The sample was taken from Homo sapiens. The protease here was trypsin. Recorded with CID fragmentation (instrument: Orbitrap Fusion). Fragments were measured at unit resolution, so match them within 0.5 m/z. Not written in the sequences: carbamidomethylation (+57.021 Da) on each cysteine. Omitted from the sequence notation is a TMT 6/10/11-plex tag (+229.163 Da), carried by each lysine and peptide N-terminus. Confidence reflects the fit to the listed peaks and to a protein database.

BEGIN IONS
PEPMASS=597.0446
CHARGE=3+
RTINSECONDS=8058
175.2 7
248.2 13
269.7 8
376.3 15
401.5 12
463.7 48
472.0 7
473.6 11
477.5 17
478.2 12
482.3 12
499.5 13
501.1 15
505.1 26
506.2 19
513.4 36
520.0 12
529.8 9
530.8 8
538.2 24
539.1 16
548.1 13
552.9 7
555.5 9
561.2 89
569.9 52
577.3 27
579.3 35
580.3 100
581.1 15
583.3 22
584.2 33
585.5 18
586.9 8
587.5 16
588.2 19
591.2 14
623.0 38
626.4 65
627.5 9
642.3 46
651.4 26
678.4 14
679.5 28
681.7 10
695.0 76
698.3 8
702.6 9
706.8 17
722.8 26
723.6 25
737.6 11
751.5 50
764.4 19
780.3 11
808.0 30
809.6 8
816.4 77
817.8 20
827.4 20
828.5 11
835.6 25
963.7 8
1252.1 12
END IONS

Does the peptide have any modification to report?
None.

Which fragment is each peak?
175.2: y1
269.7: y4^2
463.7: b10^3
478.2: b6^2
482.3: y8^2 or b2-NH3
513.4: b7^2
538.2: y4
548.1: y9^2
569.9: b8^2
579.3: b3-NH3
591.2: parent-H2O^3
626.4: b9^2
651.4: y5
678.4: b4-NH3
695.0: b10^2
751.5: b11^2
764.4: y6
808.0: b12^2
835.6: y7
963.7: y8

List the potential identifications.
IRPVMQALLHIIR [99%]

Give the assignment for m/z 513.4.
The identity of the m/z 513.4 peak is b7^2: the first 7 residues (IRPVMQA), charge 2+.